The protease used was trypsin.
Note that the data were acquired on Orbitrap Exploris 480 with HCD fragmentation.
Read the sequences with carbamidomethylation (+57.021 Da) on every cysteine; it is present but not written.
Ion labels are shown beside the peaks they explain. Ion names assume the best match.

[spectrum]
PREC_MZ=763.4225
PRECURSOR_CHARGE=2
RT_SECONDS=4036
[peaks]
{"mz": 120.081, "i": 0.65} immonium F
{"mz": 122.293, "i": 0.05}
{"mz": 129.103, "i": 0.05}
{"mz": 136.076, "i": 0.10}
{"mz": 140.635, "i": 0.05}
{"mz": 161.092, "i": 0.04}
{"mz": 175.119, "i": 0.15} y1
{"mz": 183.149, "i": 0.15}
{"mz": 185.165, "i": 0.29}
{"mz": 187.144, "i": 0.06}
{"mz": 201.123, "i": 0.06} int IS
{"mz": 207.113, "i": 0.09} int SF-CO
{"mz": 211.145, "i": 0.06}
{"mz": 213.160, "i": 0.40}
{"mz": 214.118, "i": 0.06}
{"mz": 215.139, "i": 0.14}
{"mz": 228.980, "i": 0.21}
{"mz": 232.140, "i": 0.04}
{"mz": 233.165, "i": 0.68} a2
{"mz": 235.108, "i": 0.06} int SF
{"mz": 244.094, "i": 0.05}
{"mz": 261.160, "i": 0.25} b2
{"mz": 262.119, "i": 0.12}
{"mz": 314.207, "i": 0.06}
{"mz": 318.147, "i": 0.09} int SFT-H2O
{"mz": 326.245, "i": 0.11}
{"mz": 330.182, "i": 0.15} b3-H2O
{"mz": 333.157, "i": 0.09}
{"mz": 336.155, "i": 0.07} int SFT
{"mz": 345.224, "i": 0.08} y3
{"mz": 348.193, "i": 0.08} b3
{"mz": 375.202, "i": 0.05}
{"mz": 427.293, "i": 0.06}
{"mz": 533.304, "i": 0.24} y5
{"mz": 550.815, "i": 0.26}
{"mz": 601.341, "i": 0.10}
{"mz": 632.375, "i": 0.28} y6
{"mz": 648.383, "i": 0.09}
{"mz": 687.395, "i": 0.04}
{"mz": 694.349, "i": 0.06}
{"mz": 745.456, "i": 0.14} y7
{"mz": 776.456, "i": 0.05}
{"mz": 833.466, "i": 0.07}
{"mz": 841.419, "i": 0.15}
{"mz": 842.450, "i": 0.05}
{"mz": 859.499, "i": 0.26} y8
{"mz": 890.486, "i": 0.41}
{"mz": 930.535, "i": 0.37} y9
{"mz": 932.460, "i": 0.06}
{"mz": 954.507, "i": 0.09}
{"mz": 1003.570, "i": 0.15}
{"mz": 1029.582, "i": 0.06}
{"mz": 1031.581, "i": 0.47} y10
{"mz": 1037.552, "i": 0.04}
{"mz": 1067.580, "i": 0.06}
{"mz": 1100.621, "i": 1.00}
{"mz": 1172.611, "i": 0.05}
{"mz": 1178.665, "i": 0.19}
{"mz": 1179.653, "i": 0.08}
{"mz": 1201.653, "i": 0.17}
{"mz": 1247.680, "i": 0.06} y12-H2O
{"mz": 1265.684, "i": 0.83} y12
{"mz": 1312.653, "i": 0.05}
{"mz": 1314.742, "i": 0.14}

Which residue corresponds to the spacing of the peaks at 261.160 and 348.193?
With a residue mass of 87.032, serine (S) matches the gap of 87.033.

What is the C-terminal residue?
R, that is, arginine.

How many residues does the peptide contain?
14 residues.

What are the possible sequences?
FISFTANLVSTGLR (probable); else FLSFTANLVSTGLR (outside chance)
I/L variants: identical fragment masses.
Further peaks fit a co-eluting peptide: LVLTPIGGQGFVIGR (2+, m/z 763.96): 213.160 -> b2, 232.140 -> y2, 326.245 -> b3, 427.293 -> b4, 648.383 -> y6, 833.466 -> y8, 890.486 -> y9, 1003.570 -> y10, 1100.621 -> y11